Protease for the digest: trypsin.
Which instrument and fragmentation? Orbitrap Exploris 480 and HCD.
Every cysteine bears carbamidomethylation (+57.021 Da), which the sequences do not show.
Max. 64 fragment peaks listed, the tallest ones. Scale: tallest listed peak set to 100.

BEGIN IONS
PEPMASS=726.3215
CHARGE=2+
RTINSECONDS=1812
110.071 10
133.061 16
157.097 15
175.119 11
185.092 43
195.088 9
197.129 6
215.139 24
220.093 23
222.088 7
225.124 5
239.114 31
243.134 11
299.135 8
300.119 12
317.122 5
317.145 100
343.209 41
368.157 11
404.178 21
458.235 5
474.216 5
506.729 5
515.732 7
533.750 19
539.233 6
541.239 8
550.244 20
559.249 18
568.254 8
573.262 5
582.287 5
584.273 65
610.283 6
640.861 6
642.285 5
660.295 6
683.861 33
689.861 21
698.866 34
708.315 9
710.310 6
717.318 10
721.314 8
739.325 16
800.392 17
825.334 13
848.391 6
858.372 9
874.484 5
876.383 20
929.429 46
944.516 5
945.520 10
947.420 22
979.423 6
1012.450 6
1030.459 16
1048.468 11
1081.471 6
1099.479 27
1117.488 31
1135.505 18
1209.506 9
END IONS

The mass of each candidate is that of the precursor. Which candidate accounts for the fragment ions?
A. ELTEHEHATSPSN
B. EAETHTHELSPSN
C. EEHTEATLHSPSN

Option A: ELTEHEHATSPSN.

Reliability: confident, 99%
Peak assignments:
ion	m/z
y1 +N	133.061
y2 +S	220.093
y3 +P	317.145
y4 +S	404.178
y9	979.423
y11 +TE	1209.506
b2 +EL	243.134
b5 +TEH	610.283
b6 +E	739.325
b7 +H	876.383
b8 +A	947.420
b8(2+)	474.216
b9 +T	1048.468
b10 +S	1135.505
b10(2+)	568.254
b12(2+) +PS	660.295
y3-H2O	299.135
y3-NH3	300.119
y8-NH3	825.334
b2-H2O	225.124
b6-H2O	721.314
b7-H2O	858.372
b9-H2O	1030.459
b9-H2O(2+)	515.732
b10-H2O	1117.488
b10-H2O(2+)	559.249
a2	215.139
a5	582.287
a7	848.391
prec-H2O(2+)	717.318
internal SP-CO	157.097
internal SP	185.092
internal TEH	368.157
immonium H	110.071